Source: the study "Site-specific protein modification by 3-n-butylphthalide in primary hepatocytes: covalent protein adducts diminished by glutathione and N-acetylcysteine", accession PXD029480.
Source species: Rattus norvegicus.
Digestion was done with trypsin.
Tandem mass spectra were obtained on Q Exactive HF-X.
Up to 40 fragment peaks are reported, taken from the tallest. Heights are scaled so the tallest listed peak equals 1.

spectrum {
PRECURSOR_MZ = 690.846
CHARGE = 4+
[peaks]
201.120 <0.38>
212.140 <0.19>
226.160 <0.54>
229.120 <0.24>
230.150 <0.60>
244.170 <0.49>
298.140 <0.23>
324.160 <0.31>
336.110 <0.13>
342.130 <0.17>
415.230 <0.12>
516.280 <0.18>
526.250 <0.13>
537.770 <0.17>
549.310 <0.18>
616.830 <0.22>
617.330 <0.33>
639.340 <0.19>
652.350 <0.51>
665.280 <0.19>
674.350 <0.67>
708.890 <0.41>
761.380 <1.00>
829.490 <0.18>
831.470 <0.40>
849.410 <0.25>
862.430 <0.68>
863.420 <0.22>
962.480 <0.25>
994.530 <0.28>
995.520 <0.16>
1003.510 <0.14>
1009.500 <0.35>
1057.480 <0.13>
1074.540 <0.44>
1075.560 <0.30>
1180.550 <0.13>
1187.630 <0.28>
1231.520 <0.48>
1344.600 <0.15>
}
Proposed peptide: not identified
Observed mass: 2759.355 Da